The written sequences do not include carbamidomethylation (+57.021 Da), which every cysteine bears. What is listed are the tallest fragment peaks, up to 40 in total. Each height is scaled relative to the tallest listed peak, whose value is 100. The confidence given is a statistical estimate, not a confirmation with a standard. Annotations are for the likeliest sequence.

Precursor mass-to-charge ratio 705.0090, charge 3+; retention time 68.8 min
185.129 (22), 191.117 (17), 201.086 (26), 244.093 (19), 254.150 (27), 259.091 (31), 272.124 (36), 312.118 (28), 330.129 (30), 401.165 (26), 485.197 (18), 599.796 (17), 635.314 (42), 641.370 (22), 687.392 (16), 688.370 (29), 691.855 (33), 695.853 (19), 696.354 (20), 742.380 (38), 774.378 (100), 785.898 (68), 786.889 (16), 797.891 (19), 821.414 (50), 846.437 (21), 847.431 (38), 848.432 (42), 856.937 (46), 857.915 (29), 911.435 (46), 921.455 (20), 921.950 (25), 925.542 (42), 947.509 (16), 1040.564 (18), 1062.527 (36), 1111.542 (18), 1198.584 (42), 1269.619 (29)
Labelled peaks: 185.13 (internal-LA); 201.09 (internal-AE); 259.09 (internal-EE); 272.12 (b(3)+); 312.12 (internal-AEE-H2O); 330.13 (internal-AEE); 401.17 (b(4)+); 599.80 (y(10)++); 635.31 (y(11)++); 691.86 (y(12)++); 742.38 (y(13)++); 774.38 (y(6)+); 785.90 (y(14)++); 821.41 (y(15)++); 856.94 (y(16)++); 911.44 (y(7)+); 921.46 (y(17)++); 921.95 (y(17)++ iso1); 1111.54 (y(9)+); 1198.58 (y(10)+); 1269.62 (y(11)+)
Matches: {"AAEEAASTLASSIHPEQCIK": "99%"}
Modified residues: only the fixed ones
Theoretical neutral mass: 2112.0157 Da
Matched intensity: 62%
Cleavages seen: 11 of 19
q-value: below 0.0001
Observed mass: 2112.005 Da

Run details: Sample from Cricetulus griseus. Conditions of this sample: strain: CHO-K1 (monoclonal antibody producing); material: cells; medium: SFM-II; treatment: 37 °C (no shift). Digestion of the proteins employed trypsin. These are HCD spectra acquired on Orbitrap Eclipse.